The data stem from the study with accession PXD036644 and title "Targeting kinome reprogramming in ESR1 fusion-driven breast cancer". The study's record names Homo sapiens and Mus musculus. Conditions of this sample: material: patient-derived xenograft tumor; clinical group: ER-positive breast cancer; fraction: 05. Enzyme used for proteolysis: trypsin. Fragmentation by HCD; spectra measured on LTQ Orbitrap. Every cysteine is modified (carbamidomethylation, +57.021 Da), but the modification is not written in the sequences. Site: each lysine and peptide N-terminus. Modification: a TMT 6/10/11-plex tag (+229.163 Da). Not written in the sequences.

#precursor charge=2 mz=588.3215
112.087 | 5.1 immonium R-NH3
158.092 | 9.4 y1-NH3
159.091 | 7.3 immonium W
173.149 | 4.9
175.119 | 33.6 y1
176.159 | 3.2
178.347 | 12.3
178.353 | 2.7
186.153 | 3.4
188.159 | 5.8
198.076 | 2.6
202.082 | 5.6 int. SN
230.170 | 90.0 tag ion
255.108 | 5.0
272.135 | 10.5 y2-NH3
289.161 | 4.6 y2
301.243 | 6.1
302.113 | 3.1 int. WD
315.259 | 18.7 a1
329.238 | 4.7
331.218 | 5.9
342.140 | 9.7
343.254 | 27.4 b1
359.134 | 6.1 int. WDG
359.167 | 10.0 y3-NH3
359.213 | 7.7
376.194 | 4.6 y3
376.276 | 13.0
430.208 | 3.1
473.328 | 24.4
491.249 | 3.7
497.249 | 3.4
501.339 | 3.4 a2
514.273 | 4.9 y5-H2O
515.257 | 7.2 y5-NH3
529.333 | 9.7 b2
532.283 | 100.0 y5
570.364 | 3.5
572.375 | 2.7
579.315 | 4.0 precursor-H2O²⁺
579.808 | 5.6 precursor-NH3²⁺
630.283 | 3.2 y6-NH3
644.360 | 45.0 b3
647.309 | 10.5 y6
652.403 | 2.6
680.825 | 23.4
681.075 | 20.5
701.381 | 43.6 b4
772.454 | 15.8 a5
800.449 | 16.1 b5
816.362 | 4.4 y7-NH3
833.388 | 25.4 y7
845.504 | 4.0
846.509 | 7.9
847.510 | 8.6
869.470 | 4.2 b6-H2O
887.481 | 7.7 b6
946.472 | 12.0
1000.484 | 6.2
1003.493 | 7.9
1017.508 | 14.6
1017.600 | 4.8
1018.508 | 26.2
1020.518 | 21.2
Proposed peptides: {"LWDGVSNR": "99%"}
Mods: only the fixed ones; Calculated mass: 1174.6298 Da; Error: -1.1 ppm; Cleavages seen: 7 of 7; Observed mass: 1174.628 Da; Residues whose order the peaks leave open: none